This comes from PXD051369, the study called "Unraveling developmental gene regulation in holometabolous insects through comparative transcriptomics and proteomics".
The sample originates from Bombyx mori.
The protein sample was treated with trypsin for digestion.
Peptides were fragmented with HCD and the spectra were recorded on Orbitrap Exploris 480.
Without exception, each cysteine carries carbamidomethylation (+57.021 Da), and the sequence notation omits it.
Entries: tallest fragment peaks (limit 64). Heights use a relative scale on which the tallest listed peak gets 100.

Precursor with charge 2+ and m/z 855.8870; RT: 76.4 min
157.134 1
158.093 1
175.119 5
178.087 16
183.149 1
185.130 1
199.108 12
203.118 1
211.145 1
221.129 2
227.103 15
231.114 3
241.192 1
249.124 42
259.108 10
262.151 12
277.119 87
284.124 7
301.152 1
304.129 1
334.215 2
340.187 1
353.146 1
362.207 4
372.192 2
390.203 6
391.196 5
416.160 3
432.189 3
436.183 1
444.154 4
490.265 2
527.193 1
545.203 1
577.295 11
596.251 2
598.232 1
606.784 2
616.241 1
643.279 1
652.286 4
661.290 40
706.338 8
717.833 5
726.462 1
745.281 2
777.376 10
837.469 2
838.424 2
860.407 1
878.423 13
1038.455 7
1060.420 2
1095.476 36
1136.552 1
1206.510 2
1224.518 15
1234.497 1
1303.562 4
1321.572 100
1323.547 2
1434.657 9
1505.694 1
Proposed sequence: (ac)-YALPEGCTAESVESR (80%)
Peaks accounted for: 175.119 = y1 | 262.151 = y2 | 391.196 = y3 | 490.265 = y4 | 577.295 = y5 | 706.338 = y6 | 777.376 = y7 | 878.423 = y8 | 1038.455 = y9 | 1095.476 = y10 | 1224.518 = y11 | 1321.572 = y12 | 661.290 = y12++ | 1434.657 = y13 | 717.833 = y13++ | 1505.694 = y14 | 277.119 = b2 | 390.203 = b3 | 158.093 = y1-NH3 | 860.407 = y8-H2O | 1206.510 = y11-H2O | 1303.562 = y12-H2O | 652.286 = y12-H2O++ | 259.108 = b2-H2O | 372.192 = b3-H2O | 178.087 = a1 | 249.124 = a2 | 362.207 = a3 | 157.134 = internal AL-CO | 183.149 = internal LP-CO | 185.130 = internal AL | 199.108 = internal PE-CO | 211.145 = internal LP | 227.103 = internal PE | 284.124 = internal PEG | 340.187 = internal LPE | 444.154 = internal PEGC | 545.203 = internal PEGCT | 616.241 = internal PEGCTA